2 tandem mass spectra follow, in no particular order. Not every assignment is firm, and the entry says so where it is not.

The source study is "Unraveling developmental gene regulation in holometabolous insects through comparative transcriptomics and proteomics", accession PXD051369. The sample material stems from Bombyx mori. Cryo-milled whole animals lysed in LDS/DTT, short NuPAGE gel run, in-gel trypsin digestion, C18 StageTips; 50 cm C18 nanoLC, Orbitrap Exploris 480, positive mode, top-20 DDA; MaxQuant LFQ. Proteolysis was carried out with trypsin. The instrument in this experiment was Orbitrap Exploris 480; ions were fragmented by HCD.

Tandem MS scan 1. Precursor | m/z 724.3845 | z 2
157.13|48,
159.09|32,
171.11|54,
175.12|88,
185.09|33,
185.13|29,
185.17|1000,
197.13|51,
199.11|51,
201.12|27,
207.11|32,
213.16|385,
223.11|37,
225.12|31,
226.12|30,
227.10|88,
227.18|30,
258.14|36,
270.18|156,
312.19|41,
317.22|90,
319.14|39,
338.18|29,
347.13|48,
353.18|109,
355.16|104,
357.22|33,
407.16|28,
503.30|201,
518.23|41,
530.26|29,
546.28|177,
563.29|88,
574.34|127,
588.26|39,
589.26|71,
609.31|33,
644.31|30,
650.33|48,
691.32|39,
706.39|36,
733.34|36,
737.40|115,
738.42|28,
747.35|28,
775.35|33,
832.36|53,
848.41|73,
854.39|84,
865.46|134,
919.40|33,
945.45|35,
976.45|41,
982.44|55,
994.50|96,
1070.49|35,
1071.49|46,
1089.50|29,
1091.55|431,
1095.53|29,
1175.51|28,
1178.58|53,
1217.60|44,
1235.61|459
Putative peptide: VIGSPEQYAWGIK, moderate
What each peak is: Imm-W at 159.09; internal-IG at 171.11; internal-SP at 185.09; a2 at 185.17; internal-PE-CO at 199.11; b2 at 213.16; internal-PE at 227.10; internal-IGS at 258.14; b3 at 270.18; y3 at 317.22; internal-PEQ at 355.16; b4 at 357.22; y4 at 503.30; internal-PEQY at 518.23; y9 2+ at 546.28; y5 at 574.34; internal-PEQYA at 589.26; y11-H2O 2+ at 609.31; y6 at 737.40; internal-PEQYAW at 775.35; y7 at 865.46; y8 at 994.50; y9 at 1091.55; y10 at 1178.58; y11-H2O at 1217.60; y11 at 1235.61

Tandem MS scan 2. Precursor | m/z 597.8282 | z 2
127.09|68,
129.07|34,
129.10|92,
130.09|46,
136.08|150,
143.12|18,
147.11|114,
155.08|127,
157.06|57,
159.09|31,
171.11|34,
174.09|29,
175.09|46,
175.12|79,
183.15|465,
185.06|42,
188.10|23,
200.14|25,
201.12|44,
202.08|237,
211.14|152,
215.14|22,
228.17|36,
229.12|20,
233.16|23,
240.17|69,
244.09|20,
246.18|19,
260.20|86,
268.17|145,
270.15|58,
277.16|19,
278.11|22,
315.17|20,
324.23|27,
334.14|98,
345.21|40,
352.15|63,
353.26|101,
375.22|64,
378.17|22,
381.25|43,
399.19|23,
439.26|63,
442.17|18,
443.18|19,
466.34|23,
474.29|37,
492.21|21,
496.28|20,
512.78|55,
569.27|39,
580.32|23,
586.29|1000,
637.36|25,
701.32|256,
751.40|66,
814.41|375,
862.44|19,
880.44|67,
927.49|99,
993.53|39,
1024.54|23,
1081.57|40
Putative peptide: LGPLLDPANER, moderate
What each peak is: internal-GP-CO at 127.09; a2 at 143.12; internal-GP at 155.08; b2 at 171.11; y1 at 175.12; internal-PL-CO at 183.15; internal-LD-CO at 201.12; internal-PL at 211.14; internal-LD at 229.12; a3 at 240.17; internal-NE at 244.09; b3 at 268.17; internal-PLL at 324.23; a4 at 353.26; b4 at 381.25; internal-PLLD at 439.26; y9 2+ at 512.78; y5-NH3 at 569.27; y5 at 586.29; y6 at 701.32; y7 at 814.41; y8 at 927.49; y9 at 1024.54; y10 at 1081.57